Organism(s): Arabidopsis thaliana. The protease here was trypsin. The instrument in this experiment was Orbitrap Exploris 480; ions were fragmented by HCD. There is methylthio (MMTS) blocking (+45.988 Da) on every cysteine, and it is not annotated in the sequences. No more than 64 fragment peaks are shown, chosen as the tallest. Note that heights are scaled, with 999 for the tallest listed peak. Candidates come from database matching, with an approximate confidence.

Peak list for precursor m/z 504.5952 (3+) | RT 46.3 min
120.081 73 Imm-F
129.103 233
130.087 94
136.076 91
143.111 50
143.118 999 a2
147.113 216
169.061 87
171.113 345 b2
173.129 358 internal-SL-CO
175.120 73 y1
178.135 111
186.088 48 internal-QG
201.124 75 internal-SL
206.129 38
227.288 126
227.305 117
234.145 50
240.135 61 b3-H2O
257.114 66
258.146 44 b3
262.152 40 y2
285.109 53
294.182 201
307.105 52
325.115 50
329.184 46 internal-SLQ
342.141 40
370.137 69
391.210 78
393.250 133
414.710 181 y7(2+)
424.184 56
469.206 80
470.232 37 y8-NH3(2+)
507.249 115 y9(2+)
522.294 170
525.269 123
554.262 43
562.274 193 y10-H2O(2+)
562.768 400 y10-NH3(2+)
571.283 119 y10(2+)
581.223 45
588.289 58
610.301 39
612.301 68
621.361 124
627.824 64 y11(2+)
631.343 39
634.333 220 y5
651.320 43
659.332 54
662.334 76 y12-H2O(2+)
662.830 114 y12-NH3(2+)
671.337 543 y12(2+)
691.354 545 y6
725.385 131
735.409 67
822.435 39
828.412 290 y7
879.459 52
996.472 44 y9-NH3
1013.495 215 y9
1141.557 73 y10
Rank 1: AVSLQGQHGPFQSR
Match confidence: 99%
Calculated monoisotopic mass: 1510.7641 Da
Error: -0.2 ppm
Intensity explained: 63%
Backbone bonds with an ion: 9 of 13
Order taken from the database: A1-V2, G6-Q7, P10-Q12